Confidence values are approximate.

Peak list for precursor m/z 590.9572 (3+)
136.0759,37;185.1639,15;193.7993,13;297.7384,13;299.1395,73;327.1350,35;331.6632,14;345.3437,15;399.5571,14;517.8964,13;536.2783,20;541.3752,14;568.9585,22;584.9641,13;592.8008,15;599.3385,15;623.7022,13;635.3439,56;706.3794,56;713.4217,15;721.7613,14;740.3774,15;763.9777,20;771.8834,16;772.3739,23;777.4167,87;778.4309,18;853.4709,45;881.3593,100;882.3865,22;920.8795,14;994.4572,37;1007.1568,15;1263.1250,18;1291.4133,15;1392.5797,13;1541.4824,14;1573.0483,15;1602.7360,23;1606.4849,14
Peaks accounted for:
  536.2783 y4
  635.3439 y5 +V
  706.3794 y6 +A
  777.4167 y7 +A
  881.3593 b7
  994.4572 b8 +I
  713.4217 y7-CH4SO
  584.9641 precursor-H2O+++
Peptide candidates:
#1 HK(succ)AEEEGIAAVEM(ox)LK (confidence 0.40)
#2 none of these (confidence 0.60)

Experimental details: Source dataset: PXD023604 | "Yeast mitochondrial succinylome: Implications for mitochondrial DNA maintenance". The sample was prepared from Saccharomyces cerevisiae. Proteolytic enzyme: trypsin. Spectra were acquired by HCD fragmentation; the instrument was LTQ Orbitrap Elite.